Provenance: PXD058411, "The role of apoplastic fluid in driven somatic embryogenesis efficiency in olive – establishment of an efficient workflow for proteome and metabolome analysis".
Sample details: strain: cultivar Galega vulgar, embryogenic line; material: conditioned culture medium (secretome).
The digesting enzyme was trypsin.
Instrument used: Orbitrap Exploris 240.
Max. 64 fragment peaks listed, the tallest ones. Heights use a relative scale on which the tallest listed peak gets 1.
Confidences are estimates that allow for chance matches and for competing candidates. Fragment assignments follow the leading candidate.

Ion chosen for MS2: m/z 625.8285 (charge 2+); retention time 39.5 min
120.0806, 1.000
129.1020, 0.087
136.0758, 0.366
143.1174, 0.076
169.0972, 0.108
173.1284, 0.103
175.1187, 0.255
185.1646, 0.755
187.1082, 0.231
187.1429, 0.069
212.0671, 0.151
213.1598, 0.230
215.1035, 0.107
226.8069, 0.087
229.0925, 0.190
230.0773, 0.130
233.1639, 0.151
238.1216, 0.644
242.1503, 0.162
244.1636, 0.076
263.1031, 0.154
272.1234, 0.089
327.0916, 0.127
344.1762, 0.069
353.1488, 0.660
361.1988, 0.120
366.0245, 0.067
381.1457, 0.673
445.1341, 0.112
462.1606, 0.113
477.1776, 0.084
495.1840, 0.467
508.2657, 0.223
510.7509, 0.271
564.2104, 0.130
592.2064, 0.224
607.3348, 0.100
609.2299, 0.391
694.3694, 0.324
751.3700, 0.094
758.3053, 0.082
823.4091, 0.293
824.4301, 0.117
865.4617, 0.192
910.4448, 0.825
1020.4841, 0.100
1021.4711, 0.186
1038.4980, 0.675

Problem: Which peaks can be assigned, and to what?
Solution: 120.08 = F immonium, 169.10 = SV-18 internal, 175.12 = y1, 185.16 = a2, 187.11 = SV internal, 213.16 = b2, 242.15 = LQ internal, 361.20 = y2, 508.27 = y3, 510.75 = y8-18^2, 607.33 = y4, 694.37 = y5, 823.41 = y6, 910.44 = y7, 1020.48 = y8-18, 1021.47 = y8-17, 1038.50 = y8

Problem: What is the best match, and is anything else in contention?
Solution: VLQSESVFWR
Conf.: 99%